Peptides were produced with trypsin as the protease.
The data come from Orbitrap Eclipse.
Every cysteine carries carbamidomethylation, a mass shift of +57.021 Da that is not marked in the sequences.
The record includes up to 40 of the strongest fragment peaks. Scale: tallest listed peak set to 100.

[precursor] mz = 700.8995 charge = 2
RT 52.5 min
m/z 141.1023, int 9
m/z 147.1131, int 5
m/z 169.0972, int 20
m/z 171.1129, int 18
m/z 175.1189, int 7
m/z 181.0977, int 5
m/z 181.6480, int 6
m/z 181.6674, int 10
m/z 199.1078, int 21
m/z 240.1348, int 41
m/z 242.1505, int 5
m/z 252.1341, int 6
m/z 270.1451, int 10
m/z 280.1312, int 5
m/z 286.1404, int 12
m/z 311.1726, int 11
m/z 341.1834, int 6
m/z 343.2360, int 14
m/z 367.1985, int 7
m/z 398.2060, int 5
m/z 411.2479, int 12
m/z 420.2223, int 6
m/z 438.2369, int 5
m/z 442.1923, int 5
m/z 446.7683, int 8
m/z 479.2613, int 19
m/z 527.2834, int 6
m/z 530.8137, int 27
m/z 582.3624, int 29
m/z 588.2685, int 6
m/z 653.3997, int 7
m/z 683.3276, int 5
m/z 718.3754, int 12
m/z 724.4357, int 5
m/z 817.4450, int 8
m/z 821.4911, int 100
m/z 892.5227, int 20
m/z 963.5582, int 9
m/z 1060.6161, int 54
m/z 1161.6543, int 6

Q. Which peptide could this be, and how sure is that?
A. AAPTPAAPAAPAAPVK 0.98

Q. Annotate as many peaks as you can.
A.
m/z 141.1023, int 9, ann AP-28 internal
m/z 147.1131, int 5, ann y1
m/z 169.0972, int 20, ann AP internal
m/z 171.1129, int 18, ann PT-28 internal
m/z 175.1189, int 7, ann unassigned
m/z 181.0977, int 5, ann PT-18 internal
m/z 181.6480, int 6, ann unassigned
m/z 181.6674, int 10, ann unassigned
m/z 199.1078, int 21, ann PT internal
m/z 240.1348, int 41, ann b3
m/z 242.1505, int 5, ann unassigned
m/z 252.1341, int 6, ann APT-18 internal
m/z 270.1451, int 10, ann APT internal
m/z 280.1312, int 5, ann unassigned
m/z 286.1404, int 12, ann unassigned
m/z 311.1726, int 11, ann AAPA internal
m/z 341.1834, int 6, ann b4
m/z 343.2360, int 14, ann y3
m/z 367.1985, int 7, ann APTP internal
m/z 398.2060, int 5, ann unassigned
m/z 411.2479, int 12, ann y9^2
m/z 420.2223, int 6, ann b5-18
m/z 438.2369, int 5, ann b5
m/z 442.1923, int 5, ann unassigned
m/z 446.7683, int 8, ann y10^2
m/z 479.2613, int 19, ann PAAPAA internal
m/z 527.2834, int 6, ann unassigned
m/z 530.8137, int 27, ann y12^2
m/z 582.3624, int 29, ann y6
m/z 588.2685, int 6, ann unassigned
m/z 653.3997, int 7, ann y7
m/z 683.3276, int 5, ann unassigned
m/z 718.3754, int 12, ann unassigned
m/z 724.4357, int 5, ann y8
m/z 817.4450, int 8, ann unassigned
m/z 821.4911, int 100, ann y9
m/z 892.5227, int 20, ann y10
m/z 963.5582, int 9, ann y11
m/z 1060.6161, int 54, ann y12
m/z 1161.6543, int 6, ann y13

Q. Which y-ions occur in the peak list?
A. y1, y3, y6, y7, y8, y9, y10, y11, y12 and y13.

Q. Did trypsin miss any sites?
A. The peptide contains none.

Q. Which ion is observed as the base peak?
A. Peak m/z 821.4911 -> y9: the last 9 residues (PAAPAAPVK), charge 1+.